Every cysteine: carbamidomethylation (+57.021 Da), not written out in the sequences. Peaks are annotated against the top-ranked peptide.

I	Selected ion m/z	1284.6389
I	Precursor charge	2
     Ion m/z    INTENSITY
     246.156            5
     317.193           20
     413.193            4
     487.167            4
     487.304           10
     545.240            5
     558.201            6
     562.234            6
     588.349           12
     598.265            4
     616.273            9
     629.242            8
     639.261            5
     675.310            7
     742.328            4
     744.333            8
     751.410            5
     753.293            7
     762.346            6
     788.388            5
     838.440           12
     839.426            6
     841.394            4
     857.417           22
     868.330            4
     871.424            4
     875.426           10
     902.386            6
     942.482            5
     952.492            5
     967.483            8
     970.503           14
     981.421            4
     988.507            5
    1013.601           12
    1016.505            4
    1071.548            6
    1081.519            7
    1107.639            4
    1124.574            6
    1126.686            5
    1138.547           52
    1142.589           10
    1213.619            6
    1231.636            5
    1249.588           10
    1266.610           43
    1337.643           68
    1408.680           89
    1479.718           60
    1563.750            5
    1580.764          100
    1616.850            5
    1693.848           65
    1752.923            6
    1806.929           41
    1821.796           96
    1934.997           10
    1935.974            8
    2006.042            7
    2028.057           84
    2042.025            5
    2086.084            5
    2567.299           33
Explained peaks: y2+ at 246.156, y3+ at 317.193, y5+ at 487.304, y6+ at 588.349, y7+ at 751.410, y8+ at 838.440, y9+ at 967.483, y10+ at 1081.519, y11+ at 1138.547, y12+ at 1266.610, y13+ at 1337.643, y14+ at 1408.680, y15+ at 1479.718, y16+ at 1580.764, y17+ at 1693.848, y18+ at 1806.929, y19+ at 1934.997, y20+ at 2006.042, b8+ at 762.346, b9+ at 875.426, b10+ at 988.507, b13+ at 1231.636, y12-NH3+ at 1249.588, y16-NH3+ at 1563.750, b6-H2O+ at 545.240, b7-H2O+ at 616.273, b8-H2O+ at 744.333, b9-H2O+ at 857.417, b10-H2O+ at 970.503, b11-H2O+ at 1071.548, b12-H2O+ at 1142.589, b13-H2O+ at 1213.619
Possible identities:
  TVGSSMAQLLTAAAQGNESYTGIAAR [very strong, 99%]
Modifications: none
Molecular formula: C107H178N32O39S
Precursor error: -0.7 ppm
Explained intensity: 66%
Cleavages seen: 18 of 25
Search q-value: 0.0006
Protein: Talin (NEMVEDRAFT_v1g159935, A7RL15)
Protein positions: 1113-1138
Protein's organism: Nematostella vectensis
Observed mass: 2567.263 Da
Residues whose order the peaks leave open: T1-M6, G22-I23, A25-R26

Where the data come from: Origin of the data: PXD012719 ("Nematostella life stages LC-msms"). The sample under study is from Nematostella vectensis. The protease used was trypsin. Acquisition instrument: Q Exactive. Fragment m/z values are singly charged equivalents where a charge could be assigned, and as recorded otherwise.